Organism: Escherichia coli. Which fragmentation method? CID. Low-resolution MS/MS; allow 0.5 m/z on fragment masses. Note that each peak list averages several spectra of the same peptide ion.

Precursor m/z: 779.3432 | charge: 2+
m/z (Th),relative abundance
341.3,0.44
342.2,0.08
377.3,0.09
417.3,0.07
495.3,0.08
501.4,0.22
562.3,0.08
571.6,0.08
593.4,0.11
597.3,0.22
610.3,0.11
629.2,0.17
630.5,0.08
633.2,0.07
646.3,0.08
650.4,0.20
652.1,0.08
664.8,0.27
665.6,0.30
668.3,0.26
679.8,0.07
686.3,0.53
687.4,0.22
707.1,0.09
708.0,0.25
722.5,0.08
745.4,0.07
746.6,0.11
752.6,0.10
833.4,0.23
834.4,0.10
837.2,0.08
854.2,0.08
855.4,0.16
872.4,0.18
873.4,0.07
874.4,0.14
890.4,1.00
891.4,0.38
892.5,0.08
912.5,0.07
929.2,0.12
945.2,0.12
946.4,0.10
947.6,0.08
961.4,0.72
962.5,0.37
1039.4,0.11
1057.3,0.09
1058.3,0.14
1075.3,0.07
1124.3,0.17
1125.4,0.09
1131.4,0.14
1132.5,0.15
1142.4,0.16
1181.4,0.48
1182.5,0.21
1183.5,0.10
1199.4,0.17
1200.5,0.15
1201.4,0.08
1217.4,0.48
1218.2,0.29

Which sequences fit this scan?
NDFGYAGFGGAC(cam)PPK
Reliability: secure, 99%

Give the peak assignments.
| m/z | ion |
|---|---|
| 341.3 | y3+ |
| 501.4 | y4+ |
| 629.2 | y6+ |
| 686.3 | y7+ |
| 833.4 | y8+ |
| 890.4 | y9+ |
| 961.4 | y10+ |
| 1124.3 | y11+ |
| 1181.4 | y12+ |
| 664.8 | y13++ |
| 722.5 | y14++ |
| 377.3 | b3+ |
| 597.3 | b5+ |
| 668.3 | b6+ |
| 872.4 | b8+ |
| 929.2 | b9+ |
| 1057.3 | b11+ |
| 1217.4 | b12+ |
| 854.2 | b8-H2O+ |
| 855.4 | b8-NH3+ |
| 912.5 | b9-NH3+ |
| 1039.4 | b11-H2O+ |
| 1199.4 | b12-H2O+ |
| 687.4 | y7+ isotope |
| 834.4 | y8+ isotope |
| 891.4 | y9+ isotope |
| 962.5 | y10+ isotope |
| 1125.4 | y11+ isotope |
| 1182.5 | y12+ isotope |
| 1200.5 | b12-H2O+ isotope |

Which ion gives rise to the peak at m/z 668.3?
m/z 668.3 is assigned as b6+, that is, the first 6 residues (NDFGYA), charge 1+.